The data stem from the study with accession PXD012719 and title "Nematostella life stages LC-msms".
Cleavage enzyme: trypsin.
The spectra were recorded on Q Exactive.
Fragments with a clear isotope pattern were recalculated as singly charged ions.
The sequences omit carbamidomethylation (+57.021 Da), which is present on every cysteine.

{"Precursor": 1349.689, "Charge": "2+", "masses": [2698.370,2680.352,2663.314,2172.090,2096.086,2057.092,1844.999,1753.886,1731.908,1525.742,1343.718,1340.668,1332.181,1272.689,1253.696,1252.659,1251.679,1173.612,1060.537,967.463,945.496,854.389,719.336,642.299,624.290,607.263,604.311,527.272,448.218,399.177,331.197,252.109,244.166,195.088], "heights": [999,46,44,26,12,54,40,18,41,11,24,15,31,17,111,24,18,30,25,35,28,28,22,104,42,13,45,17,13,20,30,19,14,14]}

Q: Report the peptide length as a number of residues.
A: Residues: 25.

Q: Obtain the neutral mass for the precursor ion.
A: Mass (neutral) 2697.363 Da, computed as (m/z − 1.00728) × 2.

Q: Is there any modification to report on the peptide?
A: None.

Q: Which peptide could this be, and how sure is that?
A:
1) GHGFKDPDISTSLAVLDLIDCISPK (confident)

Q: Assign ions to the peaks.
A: 195.09 b2, 244.17 y2, 252.11 b3, 331.20 y3, 399.18 b4, 448.22 int GFKD, 527.27 b5, 604.31 y5, 624.29 b6-18, 642.30 b6, 719.34 y6, 854.39 b8, 945.50 y8, 967.46 b9, 1060.54 y9, 1173.61 y10, 1252.66 y23^2, 1272.69 y11, 1340.67 precursor-18^2, 1343.72 y12, 1525.74 b15, 1731.91 y16, 1753.89 b17, 1845.00 y17, 2057.09 y19, 2172.09 y20, 2698.37 precursor

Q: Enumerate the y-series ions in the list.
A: y2, y3, y5, y6, y8, y9, y10, y11, y12, y16, y17, y19, y20 and y23.